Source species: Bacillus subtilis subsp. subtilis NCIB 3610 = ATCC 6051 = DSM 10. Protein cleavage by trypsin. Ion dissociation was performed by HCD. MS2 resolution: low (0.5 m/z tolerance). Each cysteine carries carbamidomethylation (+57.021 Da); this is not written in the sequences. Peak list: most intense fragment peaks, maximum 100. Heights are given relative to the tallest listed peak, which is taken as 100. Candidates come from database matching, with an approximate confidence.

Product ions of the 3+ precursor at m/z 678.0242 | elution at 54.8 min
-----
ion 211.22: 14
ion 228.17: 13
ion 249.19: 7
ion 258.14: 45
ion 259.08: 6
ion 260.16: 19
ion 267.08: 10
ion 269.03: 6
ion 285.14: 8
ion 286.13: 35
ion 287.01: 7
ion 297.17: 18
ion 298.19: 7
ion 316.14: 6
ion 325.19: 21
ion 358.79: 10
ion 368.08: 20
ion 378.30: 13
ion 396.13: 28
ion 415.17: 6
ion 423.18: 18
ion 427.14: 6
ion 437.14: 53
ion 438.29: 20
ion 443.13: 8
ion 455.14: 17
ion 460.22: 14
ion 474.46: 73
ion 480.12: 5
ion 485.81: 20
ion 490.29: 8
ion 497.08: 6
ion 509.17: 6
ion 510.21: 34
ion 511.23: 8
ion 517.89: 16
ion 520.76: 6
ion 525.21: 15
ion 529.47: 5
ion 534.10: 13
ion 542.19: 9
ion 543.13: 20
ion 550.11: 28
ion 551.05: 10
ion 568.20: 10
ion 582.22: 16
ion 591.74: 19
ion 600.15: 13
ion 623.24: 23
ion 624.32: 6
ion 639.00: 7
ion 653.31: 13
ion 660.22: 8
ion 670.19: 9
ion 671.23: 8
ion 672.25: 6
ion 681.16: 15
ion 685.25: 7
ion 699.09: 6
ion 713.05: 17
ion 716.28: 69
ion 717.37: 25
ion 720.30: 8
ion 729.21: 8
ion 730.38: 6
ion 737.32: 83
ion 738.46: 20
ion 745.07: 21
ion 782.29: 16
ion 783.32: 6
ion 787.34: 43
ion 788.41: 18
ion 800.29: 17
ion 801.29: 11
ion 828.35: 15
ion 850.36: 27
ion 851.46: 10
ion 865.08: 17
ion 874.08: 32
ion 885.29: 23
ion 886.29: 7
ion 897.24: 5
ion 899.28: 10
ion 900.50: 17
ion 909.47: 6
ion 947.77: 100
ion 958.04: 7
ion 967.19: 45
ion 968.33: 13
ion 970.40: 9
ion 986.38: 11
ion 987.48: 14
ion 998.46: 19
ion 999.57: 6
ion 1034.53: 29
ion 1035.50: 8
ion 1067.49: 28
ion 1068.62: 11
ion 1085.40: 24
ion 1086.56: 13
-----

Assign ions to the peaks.
y2 260.16 | y3 423.18 | y4 510.21 | y5 623.24 | y6 737.32 | y7 850.36 | y8++ 474.46 | y9 1034.53 | y9++ 517.89 | y13++ 745.07 | y15++ 874.08 | y16++ 967.19 | b2 286.13 | b3 415.17 | b5 681.16 | b6 828.35 | b7 885.29 | b7++ 443.13 | b8 998.46 | b9 1085.40 | b9++ 543.13 | b10++ 591.74 | y6-NH3 720.30 | y16-H2O++ 958.04 | a2 258.14 | a6 or y14-H2O++ 800.29 | y4 iso1 511.23 | y5 iso1 624.32 | y6 iso1 738.46 | y7 iso1 851.46 | b7 iso1 886.29 | b8 iso1 999.57 | y9 iso1 1035.50 | b9 iso1 1086.56

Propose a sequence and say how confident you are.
{"VWEEHFGLSPINLSYLK": 0.99}

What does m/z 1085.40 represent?
The signal at m/z 1085.40 corresponds to b9, namely the first 9 residues (VWEEHFGLS), charge 1+.